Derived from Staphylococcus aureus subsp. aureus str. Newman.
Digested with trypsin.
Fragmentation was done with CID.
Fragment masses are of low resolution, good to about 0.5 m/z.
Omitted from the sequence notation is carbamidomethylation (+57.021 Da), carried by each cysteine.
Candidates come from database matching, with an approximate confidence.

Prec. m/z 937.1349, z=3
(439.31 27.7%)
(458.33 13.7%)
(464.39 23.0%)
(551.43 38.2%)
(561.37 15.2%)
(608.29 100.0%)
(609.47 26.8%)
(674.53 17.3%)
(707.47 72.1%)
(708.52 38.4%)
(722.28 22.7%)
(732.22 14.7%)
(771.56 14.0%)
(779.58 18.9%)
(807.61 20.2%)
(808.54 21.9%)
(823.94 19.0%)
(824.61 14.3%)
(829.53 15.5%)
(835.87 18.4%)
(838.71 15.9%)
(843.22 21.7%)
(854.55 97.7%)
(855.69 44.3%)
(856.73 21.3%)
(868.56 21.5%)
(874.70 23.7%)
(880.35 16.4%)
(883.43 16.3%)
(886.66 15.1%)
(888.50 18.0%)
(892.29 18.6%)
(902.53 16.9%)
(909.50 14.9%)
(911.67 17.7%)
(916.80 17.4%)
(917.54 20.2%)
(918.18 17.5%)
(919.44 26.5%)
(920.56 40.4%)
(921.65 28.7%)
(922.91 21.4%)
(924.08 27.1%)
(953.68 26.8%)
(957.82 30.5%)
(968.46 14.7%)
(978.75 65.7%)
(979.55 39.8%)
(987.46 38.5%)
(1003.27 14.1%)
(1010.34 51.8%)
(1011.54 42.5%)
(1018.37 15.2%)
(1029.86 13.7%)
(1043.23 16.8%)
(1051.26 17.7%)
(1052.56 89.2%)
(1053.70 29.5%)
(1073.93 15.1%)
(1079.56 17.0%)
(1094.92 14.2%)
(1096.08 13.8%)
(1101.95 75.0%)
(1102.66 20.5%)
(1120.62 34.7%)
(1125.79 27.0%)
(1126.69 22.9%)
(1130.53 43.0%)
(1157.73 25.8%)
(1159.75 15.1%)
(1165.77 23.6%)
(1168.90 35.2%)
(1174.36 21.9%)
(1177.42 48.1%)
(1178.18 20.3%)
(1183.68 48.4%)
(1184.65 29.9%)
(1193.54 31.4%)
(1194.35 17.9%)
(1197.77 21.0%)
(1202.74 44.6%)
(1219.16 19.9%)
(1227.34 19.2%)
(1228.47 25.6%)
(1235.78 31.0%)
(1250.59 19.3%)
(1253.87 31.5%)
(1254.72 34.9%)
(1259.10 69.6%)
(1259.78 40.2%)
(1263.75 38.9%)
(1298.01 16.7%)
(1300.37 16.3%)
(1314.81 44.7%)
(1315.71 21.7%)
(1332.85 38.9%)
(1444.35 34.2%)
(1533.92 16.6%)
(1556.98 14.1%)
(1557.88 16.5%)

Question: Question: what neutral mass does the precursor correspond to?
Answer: In daltons, 2808.383, from (m/z − 1.00728) × 3.

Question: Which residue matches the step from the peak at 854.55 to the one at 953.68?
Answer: The gap amounts to 99.13; the matching residue is valine (V) at residue mass 99.07.

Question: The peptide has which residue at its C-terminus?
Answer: K, lysine.

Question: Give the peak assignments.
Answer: 464.39 y4+; 551.43 y5+ +S; 608.29 y6+ +G; 707.47 y7+ +V; 854.55 y8+ +F; 953.68 y9+ +V; 1125.79 y11+ +DG; 1253.87 y13+ +GA; 1177.42 y23++; 868.56 b10+; 1052.56 b12+ +AL; 1183.68 b13+ +M; 1314.81 b14+ +M; 807.61 b17++ +ELG; 843.22 b18++ +A; 978.75 b21++ +DGV; 1101.95 b23++ +FV; 1130.53 b24++ +G; 1259.10 b27++ +SGI; 439.31 b6-H2O+; 1043.23 b22-H2O++; 609.47 y6+ M+1; 708.52 y7+ M+1; 855.69 y8+ M+1; 1053.70 b12+ M+1; 1126.69 y11+ M+1; 1184.65 b13+ M+1; 1315.71 b14+ M+1

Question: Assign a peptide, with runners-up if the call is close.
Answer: AGGVATPQDAALMMELGADGVFVGSGIFK (0.99)

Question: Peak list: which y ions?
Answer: y4, y5, y6, y7, y8, y9, y11, y13 and y23.